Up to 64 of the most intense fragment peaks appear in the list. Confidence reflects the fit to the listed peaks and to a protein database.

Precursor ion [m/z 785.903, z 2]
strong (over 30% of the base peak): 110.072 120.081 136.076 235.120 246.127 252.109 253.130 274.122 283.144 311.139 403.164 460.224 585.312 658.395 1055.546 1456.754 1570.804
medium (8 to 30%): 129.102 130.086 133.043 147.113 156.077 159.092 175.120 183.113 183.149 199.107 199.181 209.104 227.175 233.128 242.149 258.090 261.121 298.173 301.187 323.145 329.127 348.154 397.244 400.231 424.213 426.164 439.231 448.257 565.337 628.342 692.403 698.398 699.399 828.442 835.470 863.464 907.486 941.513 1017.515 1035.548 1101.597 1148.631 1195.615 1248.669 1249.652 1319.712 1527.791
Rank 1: (carb)-AHAFDQTVPLFGPK (likely)
Measured neutral mass: 1569.791 Da
Interpreted peaks: imm H = 110.072, imm F = 120.081, y1-H2O = 129.102, y1-NH3 = 130.086, y1 = 147.113, b2 = 252.109, y3 = 301.187, b3 = 323.145, y4 = 448.257, y6 = 658.395, y10 = 1101.597, y11 = 1248.669, y12 = 1319.712, y13 = 1456.754, precursor = 1570.804

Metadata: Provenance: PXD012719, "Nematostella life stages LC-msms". Material from Nematostella vectensis was analysed. Digestion was done with trypsin. Data acquired on Q Exactive. The software merged each recognised isotope cluster into one peak at charge 1.